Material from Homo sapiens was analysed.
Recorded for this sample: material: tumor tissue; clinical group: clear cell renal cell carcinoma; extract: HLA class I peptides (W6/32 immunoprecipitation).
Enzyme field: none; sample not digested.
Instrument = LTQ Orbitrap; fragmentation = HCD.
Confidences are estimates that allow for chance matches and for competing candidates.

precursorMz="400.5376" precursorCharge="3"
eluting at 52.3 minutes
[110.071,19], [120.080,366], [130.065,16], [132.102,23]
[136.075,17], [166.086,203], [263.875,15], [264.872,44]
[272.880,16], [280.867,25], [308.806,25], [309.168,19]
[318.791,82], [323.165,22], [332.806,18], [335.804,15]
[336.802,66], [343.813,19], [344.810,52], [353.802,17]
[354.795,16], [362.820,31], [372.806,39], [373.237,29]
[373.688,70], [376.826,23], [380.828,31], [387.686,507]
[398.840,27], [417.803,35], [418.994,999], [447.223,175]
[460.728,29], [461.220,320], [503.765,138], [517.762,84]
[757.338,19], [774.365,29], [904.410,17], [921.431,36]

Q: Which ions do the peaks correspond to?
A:
mz,ion
120.080,imm. F
166.086,y1
323.165,b5^2
387.686,b6^2
461.220,b7^2
517.762,b8^2
757.338,b6-NH3
774.365,b6
904.410,b7-NH3
921.431,b7

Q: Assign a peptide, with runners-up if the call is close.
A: {"RRSNMEFLF": "98%"}

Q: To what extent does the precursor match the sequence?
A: Compared with the calculated m/z (400.5378), the error amounts to -0.6 ppm.

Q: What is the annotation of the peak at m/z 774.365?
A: The ion observed at m/z 774.365 is b6. It represents the first 6 residues (RRSNME), charge 1+.

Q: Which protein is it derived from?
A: Dolichyl-diphosphooligosaccharide--protein glycosyltransferase subunit MAGT1 (MAGT1, Q9H0U3), residues 206 to 214.

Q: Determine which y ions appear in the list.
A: y1.